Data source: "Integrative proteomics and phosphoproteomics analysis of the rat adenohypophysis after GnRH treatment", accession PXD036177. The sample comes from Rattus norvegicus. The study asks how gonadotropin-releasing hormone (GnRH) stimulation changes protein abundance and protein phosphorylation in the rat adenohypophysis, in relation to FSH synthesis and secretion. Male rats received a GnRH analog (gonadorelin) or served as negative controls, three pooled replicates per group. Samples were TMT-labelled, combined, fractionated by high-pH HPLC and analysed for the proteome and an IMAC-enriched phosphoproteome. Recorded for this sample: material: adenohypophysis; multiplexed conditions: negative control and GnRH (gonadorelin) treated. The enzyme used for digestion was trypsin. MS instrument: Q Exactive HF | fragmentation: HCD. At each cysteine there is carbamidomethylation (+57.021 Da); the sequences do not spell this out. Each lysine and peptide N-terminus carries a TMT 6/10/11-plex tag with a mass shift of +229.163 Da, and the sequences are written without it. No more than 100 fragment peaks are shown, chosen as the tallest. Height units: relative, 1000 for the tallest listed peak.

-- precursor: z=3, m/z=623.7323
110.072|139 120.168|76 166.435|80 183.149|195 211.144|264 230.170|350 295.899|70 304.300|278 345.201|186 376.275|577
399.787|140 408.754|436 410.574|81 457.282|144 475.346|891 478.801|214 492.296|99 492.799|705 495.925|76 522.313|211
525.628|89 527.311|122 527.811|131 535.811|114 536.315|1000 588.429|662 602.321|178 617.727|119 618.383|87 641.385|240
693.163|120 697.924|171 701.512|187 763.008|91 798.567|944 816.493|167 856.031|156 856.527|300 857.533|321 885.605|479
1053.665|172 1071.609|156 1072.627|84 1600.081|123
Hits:
- DKNPASPLIVK [almost certain]
Precursor error: +2.5 ppm
Share of listed intensity explained: 73%
Organism: Rattus norvegicus
Residues the ladder does not order: K2-N3
Peak labels: 183.149 (internal-PL-CO); 211.144 (internal-PL); 230.170 (tag ion); 345.201 (b1); 376.275 (y1); 399.787 (y5(2+)); 408.754 (b3(2+)); 457.282 (b4(2+)); 475.346 (y2); 492.799 (b5(2+)); 527.311 (b6-H2O(2+)); 527.811 (b6-H2O(2+) 13C); 536.315 (b6(2+)); 588.429 (y3); 617.727 (precursor-H2O(3+)); 641.385 (b8(2+)); 697.924 (b9(2+)); 701.512 (y4); 763.008 (y10(2+)); 798.567 (y5); 816.493 (b3); 885.605 (y6); 1071.609 (b6)